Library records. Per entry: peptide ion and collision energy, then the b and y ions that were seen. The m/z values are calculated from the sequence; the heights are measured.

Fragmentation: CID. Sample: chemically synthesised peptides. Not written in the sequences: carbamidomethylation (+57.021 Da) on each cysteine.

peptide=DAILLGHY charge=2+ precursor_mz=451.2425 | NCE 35
182.081 50 y1
187.071 150 b2
300.155 490 b3
301.668 70 y5++
319.140 20 y2
358.211 170 y6++
360.706 20 b7++
376.162 559 y3
413.239 340 b4
489.246 509 y4
526.324 440 b5
583.345 20 b6
602.330 999 y5
715.414 230 y6
720.404 90 b7

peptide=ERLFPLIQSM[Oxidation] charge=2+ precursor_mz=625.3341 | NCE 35
253.085 200 y2
286.151 40 b2
381.144 430 y3
399.235 60 b3
435.266 20 b7++
494.228 280 y4
499.295 30 b8++
542.811 180 b9++
546.303 999 b4
560.813 140 y9++
607.312 500 y5
643.356 30 b5
704.365 919 y6
756.440 190 b6
851.433 230 y7
869.524 839 b7
964.517 40 y8
997.583 330 b8
1084.615 180 b9

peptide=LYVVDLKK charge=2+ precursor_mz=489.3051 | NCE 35
147.113 10 y1
275.208 20 y2
277.155 569 b2
351.231 40 y6++
376.223 130 b3
388.292 160 y3
416.252 130 b7++
432.763 140 y7++
475.292 50 b4
503.319 100 y4
590.318 50 b5
602.387 390 y5
701.456 999 y6
703.403 40 b6
831.497 20 b7
864.519 90 y7

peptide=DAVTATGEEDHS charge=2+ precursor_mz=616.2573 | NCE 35
187.071 60 b2
243.109 10 y2
286.140 220 b3
358.136 30 y3
387.187 170 b4
458.225 160 b5
473.691 40 y9++
487.178 80 y4
523.225 320 y10++
558.744 10 y11++
559.272 300 b6
563.736 120 b11++
673.242 569 y6
745.336 50 b8
774.290 659 y7
845.327 410 y8
874.379 20 b9
946.375 999 y9
989.406 10 b10
1045.443 50 y10

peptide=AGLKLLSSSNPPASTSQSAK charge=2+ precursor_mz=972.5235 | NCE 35
305.182 40 y3
370.245 120 b4
433.241 60 y4
483.329 280 b5
486.280 20 b10++
520.273 220 y5
534.806 20 b11++
544.273 60 y11++
587.789 20 y12++
596.413 500 b6
621.320 200 y6
631.305 20 y13++
674.821 40 y14++
683.445 260 b7
708.352 320 y7
712.891 160 b15++
731.363 80 y15++
756.407 120 b16++
770.477 300 b8
779.389 220 y8
787.905 60 y16++
851.952 140 y17++
857.509 260 b9
863.952 100 b18++
876.442 599 y9
899.471 120 b19++
908.494 999 y18++
937.005 440 y19++
1068.605 220 b11
1087.538 519 y11
1174.570 460 y12
1236.695 240 b13
1261.602 480 y13
1323.727 80 b14
1348.634 879 y14
1424.774 100 b15
1461.718 400 y15
1511.806 100 b16
1574.802 180 y16
1639.865 40 b17

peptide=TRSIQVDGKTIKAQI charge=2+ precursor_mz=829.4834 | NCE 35
260.160 45 y2
400.717 45 b7++
401.263 45 y7++
429.227 30 b8++
458.272 134 b4
459.293 224 y4
487.287 30 y9++
493.275 45 b9++
536.822 45 y10++
543.799 104 b10++
572.377 149 y5
586.331 283 b5
600.341 268 b11++
600.851 119 y11++
657.393 104 y12++
664.388 492 b12++
673.424 104 y6
685.399 149 b6
699.907 760 b13++
700.909 358 y13++
763.936 805 b14++
778.960 15 y14++
800.426 999 b7
801.519 507 y7
857.448 60 b8
858.541 522 y8
973.568 60 y9
985.543 253 b9
1072.636 30 y10
1086.590 60 b10
1199.674 224 b11
1200.695 149 y11
1327.769 45 b12
1398.806 60 b13
1400.811 30 y13

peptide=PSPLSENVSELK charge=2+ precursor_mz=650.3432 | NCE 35
260.197 20 y2
395.229 20 b4
476.271 30 y4
558.301 999 y10++
601.817 70 y11++
611.304 10 b6
689.383 30 y6
818.425 40 y7
824.415 10 b8
905.457 140 y8
1018.542 20 y9
1040.490 20 b10
1115.594 190 y10
1202.626 10 y11

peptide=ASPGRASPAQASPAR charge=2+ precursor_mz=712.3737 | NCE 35
256.129 30 b3
343.209 140 y3
430.241 150 y4
442.733 10 y9++
462.238 40 b10++
469.252 200 b5
478.251 10 y10++
497.757 20 b11++
501.278 140 y5
540.289 60 b6
541.273 30 b12++
556.302 70 y11++
584.813 20 y12++
589.799 30 b13++
625.318 999 b14++
627.321 130 b7
629.337 100 y6
633.339 639 y13++
676.855 100 y14++
700.374 80 y7
724.374 10 b8
795.411 90 b9
797.426 729 y8
884.458 490 y9
923.469 190 b10
955.496 839 y10
994.506 210 b11
1081.538 410 b12
1178.591 10 b13
1249.628 290 b14

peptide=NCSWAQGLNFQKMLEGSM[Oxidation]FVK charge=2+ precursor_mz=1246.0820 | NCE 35
684.339 500 y6
730.867 166 y12++
813.381 500 y7
917.393 166 b8
926.465 500 y8
972.490 500 y17++
1049.961 333 b18++
1057.506 666 y9
1065.529 333 y18++
1109.045 333 y19++
1123.495 333 b19++
1173.029 500 b20++
1178.505 333 b10
1185.601 500 y10
1189.061 333 y20++
1313.659 333 y11
1460.728 333 y12
1565.699 333 b13
1574.771 833 y13
1678.783 666 b14
1744.876 999 y15
1807.825 833 b15
1872.935 333 y16

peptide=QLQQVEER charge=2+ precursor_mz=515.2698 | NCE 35
175.119 235 y1
242.150 59 b2
304.162 294 y2
370.208 118 b3
394.698 235 y6++
433.204 823 y3
451.241 235 y7++
498.267 999 b4
532.273 294 y4
660.331 294 y5
726.378 59 b6
788.390 235 y6
855.421 176 b7
901.474 176 y7

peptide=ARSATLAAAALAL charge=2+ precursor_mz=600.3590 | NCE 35
203.139 20 y2
316.223 30 y3
387.260 20 y4
458.297 20 y5
487.262 20 b5
499.293 629 b11++
529.334 20 y6
534.812 999 b12++
671.383 30 b7
742.421 50 b8
813.458 60 b9
814.503 20 y9
884.495 140 b10
885.540 60 y10
997.579 80 b11
1068.616 10 b12

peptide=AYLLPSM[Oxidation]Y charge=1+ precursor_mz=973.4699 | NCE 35
329.117 50 y2
348.192 10 b3
416.149 30 y3
461.276 10 b4
513.201 999 y4
558.329 20 b5
626.285 180 y5
645.361 10 b6
739.370 70 y6
792.396 150 b7

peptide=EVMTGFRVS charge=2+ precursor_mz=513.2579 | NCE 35
205.118 90 y2
229.118 160 b2
333.682 60 y6++
360.159 90 b3
361.219 659 y3
399.202 420 y7++
411.202 40 b7++
448.737 40 y8++
461.206 539 b4
508.288 100 y4
565.309 999 y5
665.296 60 b6
666.357 769 y6
797.397 519 y7
821.397 80 b7
920.466 40 b8